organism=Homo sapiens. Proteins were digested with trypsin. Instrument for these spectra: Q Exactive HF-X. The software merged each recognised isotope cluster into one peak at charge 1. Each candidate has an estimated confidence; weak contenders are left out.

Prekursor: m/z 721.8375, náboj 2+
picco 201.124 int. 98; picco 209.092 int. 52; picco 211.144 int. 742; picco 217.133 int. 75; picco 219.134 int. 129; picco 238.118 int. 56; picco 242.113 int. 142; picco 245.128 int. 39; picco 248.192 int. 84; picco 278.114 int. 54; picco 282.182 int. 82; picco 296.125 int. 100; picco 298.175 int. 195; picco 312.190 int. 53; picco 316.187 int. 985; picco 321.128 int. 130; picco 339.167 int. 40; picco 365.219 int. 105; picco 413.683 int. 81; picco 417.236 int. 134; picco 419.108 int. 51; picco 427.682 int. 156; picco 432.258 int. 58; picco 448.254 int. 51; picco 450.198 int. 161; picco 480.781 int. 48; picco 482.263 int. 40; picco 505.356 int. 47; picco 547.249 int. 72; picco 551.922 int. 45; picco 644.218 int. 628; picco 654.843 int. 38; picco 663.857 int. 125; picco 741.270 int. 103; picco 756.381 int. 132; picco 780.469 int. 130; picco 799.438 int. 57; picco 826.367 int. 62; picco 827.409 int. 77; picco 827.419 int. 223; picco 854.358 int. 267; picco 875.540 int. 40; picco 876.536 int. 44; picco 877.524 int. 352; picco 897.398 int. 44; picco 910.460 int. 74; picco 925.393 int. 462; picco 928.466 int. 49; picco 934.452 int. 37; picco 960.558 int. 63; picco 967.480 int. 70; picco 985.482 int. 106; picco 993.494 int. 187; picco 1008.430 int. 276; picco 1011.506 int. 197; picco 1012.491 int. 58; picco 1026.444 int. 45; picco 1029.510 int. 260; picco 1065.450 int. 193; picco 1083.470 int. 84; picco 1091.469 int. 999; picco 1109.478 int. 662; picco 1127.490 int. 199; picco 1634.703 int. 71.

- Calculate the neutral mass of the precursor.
  1441.660 Da, the result of (m/z minus 1.00728) times 2.

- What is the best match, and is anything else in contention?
  * HGGS[+79.9663]PQPLATTPLS (0.99)

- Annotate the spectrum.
  y2 219.13, y3 316.19, y4 417.24, b4 419.11, b6 644.22, b7 741.27, b8 854.36, b8(2+) 427.68, b9 925.39, b10 1026.44, b11 1127.49, y2-18 201.12, y3-18 298.18, b4-98 321.13, b8-98 756.38, b9-98 827.42, b10-98 928.47, b10-18 1008.43, b11-98 1029.51, b11-18 1109.48, a8 826.37, a9 897.40, int(PL) 211.14, int(PLA) 282.18, int(TPL) 312.19

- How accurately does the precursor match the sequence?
  Theoretical m/z = 721.8374, thus error = +0.1 ppm.

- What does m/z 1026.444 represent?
  The ion b10 accounts for m/z 1026.444: the first 10 residues (HGGSPQPLAT), charge 1+.